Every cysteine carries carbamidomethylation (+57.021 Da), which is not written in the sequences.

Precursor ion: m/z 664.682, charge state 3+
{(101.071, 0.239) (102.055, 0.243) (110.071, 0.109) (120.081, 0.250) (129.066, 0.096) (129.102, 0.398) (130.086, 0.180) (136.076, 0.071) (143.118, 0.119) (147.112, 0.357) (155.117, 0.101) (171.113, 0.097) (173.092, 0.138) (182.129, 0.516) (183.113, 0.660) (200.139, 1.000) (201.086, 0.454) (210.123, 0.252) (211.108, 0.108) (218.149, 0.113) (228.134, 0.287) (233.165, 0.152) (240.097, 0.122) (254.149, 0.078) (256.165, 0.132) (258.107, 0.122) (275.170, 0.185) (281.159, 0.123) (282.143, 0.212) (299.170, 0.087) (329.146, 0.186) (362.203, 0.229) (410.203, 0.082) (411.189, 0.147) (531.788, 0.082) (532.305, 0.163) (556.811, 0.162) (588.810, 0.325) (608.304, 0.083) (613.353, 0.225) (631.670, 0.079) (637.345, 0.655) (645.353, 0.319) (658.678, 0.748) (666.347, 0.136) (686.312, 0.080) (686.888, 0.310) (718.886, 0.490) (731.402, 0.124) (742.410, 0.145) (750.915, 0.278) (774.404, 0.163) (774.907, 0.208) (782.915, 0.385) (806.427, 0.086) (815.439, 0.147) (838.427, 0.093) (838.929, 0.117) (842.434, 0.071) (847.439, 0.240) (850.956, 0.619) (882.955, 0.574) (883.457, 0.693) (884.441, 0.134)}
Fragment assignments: 147.112 (y1+ +K); 218.149 (y2+ +A); 275.170 (y3+ +G); 362.203 (y4+ +S); 532.305 (y6+ +GL); 531.788 (y11++); 588.810 (y12++ +N); 645.353 (y13++ +L); 718.886 (y14++ +F); 782.915 (y15++ +Q); 847.439 (y16++ +E); 882.955 (y17++ +A); 228.134 (b2+ +QV); 299.170 (b3+ +A); 129.102 (y1-H2O+); 130.086 (y1-NH3+); 173.092 (y4-NH3++); 742.410 (y9-NH3+); 556.811 (y12-CH4SO++); 613.353 (y13-CH4SO++); 686.888 (y14-CH4SO++); 750.915 (y15-CH4SO++); 774.404 (y15-NH3++); 815.439 (y16-CH4SO++); 838.427 (y16-H2O++); 838.929 (y16-NH3++); 850.956 (y17-CH4SO++); 210.123 (b2-H2O+); 211.108 (b2-NH3+); 281.159 (b3-H2O+); 282.143 (b3-NH3+); 410.203 (b4-H2O+); 411.189 (b4-NH3+); 686.312 (b6-NH3+); 608.304 (b10-H2O++); 101.071 (a1+); 200.139 (a2+); 658.678 (p-H2O+++); 129.066 (int. GA); 143.118 (int. VA-CO); 171.113 (int. VA); 201.086 (int. AE); 240.097 (int. EQ-H2O); 258.107 (int. EQ); 329.146 (int. AEQ); 102.055 (imm E); 120.081 (imm F); 774.907 (y15-NH3++ 13C); 883.457 (y17++ 13C)
Peptide call: QVAEQFLNM(ox)RGGLGLSGAK
How sure: 99%
Elemental formula: C85H142N26O27S
Source protein: Cytochrome b-c1 complex subunit 2, mitochondrial (UQCRC2, P22695)
Protein positions: 232-250
Observed mass: 1991.024 Da

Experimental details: This one is from Homo sapiens. Digestion: trypsin. Dissociation method: HCD.